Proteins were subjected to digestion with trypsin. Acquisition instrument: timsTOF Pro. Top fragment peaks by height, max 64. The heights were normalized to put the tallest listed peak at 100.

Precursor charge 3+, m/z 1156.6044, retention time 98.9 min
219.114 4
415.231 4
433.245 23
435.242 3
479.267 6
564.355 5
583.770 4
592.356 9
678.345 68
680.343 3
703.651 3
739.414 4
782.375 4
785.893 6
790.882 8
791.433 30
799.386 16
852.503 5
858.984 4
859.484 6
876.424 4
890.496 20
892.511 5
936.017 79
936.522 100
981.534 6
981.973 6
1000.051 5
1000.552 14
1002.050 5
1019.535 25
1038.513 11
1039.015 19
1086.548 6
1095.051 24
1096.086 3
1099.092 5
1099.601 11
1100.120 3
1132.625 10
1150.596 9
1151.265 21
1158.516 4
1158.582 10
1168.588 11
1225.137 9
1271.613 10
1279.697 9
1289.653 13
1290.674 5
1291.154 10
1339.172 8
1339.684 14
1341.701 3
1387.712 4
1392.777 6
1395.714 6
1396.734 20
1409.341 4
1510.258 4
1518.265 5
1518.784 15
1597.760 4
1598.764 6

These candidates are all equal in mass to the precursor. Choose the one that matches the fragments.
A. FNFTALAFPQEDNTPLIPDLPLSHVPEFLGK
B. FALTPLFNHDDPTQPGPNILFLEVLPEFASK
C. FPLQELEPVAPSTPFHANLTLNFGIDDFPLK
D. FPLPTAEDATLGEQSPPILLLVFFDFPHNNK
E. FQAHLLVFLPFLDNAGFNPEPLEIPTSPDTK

Best fit: B
Number of matched b and y ions: 2 for A, 27 for B, 0 for C, 1 for D and 0 for E.

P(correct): 0.99
Explained peaks:
ion	m/z
b2	219.11
b4-H2O	415.23
b4	433.25
y6	678.35
b14-NH3²⁺	790.88
y7	791.43
b14²⁺	799.39
y15²⁺	858.98
y15²⁺ M+1	859.48
b16²⁺	876.42
y8	890.50
y17²⁺	936.02
y17²⁺ M+1	936.52
b18²⁺	981.97
y18²⁺	1000.05
y9	1019.54
b19²⁺	1038.51
b19²⁺ M+1	1039.02
b20-NH3²⁺	1086.55
b20²⁺	1095.05
y20²⁺	1099.09
y20²⁺ M+1	1099.60
y10	1132.63
precursor-H2O³⁺	1150.60
b21²⁺	1168.59
b22²⁺	1225.14
b11	1271.61
y11	1279.70
b23²⁺	1289.65
b24²⁺	1339.17
y24²⁺	1339.68
y12	1392.78
b25²⁺	1395.71
y27²⁺	1518.27
b14	1597.76
b14 M+1	1598.76